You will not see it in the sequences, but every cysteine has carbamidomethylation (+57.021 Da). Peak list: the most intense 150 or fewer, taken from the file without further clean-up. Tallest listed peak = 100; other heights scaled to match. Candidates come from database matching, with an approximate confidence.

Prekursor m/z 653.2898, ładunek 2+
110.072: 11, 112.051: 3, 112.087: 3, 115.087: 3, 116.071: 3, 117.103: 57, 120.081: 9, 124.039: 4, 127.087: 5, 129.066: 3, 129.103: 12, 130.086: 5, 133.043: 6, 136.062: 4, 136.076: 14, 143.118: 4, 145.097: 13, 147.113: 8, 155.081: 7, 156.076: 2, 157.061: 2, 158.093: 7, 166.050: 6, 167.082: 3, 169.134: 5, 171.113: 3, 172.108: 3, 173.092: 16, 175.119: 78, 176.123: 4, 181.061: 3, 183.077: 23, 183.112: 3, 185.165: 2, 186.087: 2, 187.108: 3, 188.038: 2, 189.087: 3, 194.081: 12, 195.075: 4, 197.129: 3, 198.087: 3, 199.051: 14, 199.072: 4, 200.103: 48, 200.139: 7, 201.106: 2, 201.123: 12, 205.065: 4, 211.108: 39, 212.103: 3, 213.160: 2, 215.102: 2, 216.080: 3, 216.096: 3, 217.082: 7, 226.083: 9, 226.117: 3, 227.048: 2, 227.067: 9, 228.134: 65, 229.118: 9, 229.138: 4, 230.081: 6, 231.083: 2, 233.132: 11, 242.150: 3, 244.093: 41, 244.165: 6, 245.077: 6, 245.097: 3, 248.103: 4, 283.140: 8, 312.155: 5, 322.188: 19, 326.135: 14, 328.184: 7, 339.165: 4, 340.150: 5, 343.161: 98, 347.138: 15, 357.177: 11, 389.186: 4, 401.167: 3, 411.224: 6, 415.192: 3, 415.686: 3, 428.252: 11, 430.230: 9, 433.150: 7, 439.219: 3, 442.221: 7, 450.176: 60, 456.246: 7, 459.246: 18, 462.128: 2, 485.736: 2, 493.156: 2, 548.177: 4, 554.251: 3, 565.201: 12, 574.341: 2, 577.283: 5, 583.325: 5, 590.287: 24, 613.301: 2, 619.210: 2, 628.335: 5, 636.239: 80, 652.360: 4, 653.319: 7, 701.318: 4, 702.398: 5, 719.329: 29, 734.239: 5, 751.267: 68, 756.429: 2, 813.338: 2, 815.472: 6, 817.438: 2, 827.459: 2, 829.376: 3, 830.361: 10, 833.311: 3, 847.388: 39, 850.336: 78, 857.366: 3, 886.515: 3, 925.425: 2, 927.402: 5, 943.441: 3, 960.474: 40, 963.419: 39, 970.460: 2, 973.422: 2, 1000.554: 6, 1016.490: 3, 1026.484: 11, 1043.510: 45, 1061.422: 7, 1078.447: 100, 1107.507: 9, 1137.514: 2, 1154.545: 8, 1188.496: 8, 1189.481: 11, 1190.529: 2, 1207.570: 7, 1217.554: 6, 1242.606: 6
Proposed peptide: VQDIVDADCDR
Estimated confidence: 0.99
Not ruled out: nothing close
Elemental formula: C51H84N16O22S | Calculated mass: 1304.5667 Da | Mass error: -1.2 ppm | Matched intensity: 52% | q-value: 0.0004 | Measured neutral mass: 1304.565 Da
Assignments: 112.087 [Imm-R-NH3], 133.043 [Imm-C(cam)], 158.093 [y1-NH3], 175.119 [y1], 176.123 [y1 M+1], 185.165 [int(IV-CO)], 187.108 [int(VD-CO)], 200.139 [a2], 201.123 [int(DI-CO)], 211.108 [b2-NH3], 213.160 [int(IV)], 215.102 [int(VD)], 216.096 [int(QD-CO)], 228.134 [b2], 229.118 [int(DI)], 229.138 [b2 M+1], 244.093 [int(QD)], 245.097 [int(QD) M+1], 326.135 [b3-NH3], 328.184 [int(DIV)], 343.161 [b3], 357.177 [int(QDI)], 401.167 [int(VDAD)], 428.252 [a4], 433.150 [y3-NH3], 439.219 [b4-NH3], 450.176 [y3], 456.246 [b4], 462.128 [int(DADC)], 548.177 [y4-NH3], 565.201 [y4], 619.210 [y5-NH3], 636.239 [y5], 734.239 [y6-NH3], 751.267 [y6], 833.311 [y7-NH3], 850.336 [y7], 963.419 [y8], 1061.422 [y9-NH3], 1078.447 [y9], 1188.496 [y10-H2O], 1189.481 [y10-NH3]

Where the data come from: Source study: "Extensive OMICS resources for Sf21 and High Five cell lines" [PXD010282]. Organisms in this study: Spodoptera frugiperda and Trichoplusia ni. Conditions of this sample: strain: Sf21; material: cells; extract: tryptic peptides, high pH reversed-phase prefractionated; method: MaxQuant Andromeda peak list, HCD FTMS. enzyme=trypsin. The software merged each recognised isotope cluster into one peak at charge 1.